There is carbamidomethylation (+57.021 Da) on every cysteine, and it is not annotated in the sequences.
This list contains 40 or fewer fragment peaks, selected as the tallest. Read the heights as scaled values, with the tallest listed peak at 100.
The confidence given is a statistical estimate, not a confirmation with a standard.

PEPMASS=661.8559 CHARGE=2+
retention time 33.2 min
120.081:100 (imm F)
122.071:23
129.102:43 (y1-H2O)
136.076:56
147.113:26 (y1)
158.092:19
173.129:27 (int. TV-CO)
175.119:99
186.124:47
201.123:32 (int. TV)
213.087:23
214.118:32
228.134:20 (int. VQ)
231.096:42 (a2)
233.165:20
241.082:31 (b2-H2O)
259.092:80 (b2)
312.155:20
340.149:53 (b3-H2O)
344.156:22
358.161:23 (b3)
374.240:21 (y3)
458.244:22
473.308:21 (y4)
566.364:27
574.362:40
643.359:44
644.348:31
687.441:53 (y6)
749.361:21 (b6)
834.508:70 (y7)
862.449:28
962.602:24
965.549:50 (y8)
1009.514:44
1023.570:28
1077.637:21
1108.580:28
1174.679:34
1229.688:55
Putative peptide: EEVMFLTVQVK
ID confidence: 99%
Mods: none | Calculated mass: 1321.6952 Da | Explained intensity: 48% | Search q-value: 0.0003 | Protein: Alpha-2-macroglobulin (A2M, P01023) | Position in protein: 98-108 | Taxon: Homo sapiens | Stretches of unproven order: Q9-V10

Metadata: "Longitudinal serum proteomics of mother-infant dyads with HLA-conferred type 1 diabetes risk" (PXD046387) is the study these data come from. The sample under study is from Homo sapiens. Sample conditions: material: cord blood serum; clinical group: HLA-conferred type 1 diabetes risk; time: birth. The sample was digested using trypsin. Spectra from Q Exactive HF, fragmentation method HCD.